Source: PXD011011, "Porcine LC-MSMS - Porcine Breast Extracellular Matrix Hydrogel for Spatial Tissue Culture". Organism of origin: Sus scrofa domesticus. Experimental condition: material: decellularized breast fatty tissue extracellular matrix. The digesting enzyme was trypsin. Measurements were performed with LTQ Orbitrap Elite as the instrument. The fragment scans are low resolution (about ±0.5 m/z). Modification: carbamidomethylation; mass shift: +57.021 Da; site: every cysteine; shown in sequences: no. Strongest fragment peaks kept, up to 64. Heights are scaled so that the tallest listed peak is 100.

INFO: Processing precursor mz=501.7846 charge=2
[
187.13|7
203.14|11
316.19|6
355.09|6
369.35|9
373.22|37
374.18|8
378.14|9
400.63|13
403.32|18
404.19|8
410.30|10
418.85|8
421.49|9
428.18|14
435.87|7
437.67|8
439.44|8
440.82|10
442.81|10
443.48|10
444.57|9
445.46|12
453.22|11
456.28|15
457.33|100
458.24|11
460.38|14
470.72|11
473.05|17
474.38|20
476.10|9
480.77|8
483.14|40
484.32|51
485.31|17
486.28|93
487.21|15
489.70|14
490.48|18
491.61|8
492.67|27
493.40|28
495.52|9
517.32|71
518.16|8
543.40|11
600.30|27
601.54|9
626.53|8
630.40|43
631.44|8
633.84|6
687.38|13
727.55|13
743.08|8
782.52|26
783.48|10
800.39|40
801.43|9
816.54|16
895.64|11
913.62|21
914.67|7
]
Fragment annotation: 486.28 -> b4 | 517.32 -> y6 | 630.40 -> y7 | 800.39 -> b8 | 373.22 -> b3 | 600.30 -> b6 | 492.67 -> prec-H2O²⁺ | 782.52 -> b8-H2O | 913.62 -> b9 | 403.32 -> y4 | 816.54 -> y8 | 487.21 -> b4 13C | 460.38 -> y5 | 687.38 -> b7 | 203.14 -> y2 | 543.40 -> b5 | 783.48 -> b8-H2O 13C | 801.43 -> b8 13C | 631.44 -> y7 13C | 518.16 -> y6 13C | 374.18 -> b3 13C | 914.67 -> b9 13C | 187.13 -> b2 | 316.19 -> y3 | 355.09 -> b3-H2O
Possible peptides:
1) SVWIGGSILA [99%]
Modifications: none
Molecular formula: C47H75N11O13
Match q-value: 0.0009
Observed mass: 1001.555 Da
Residues the ladder does not order: S1-V2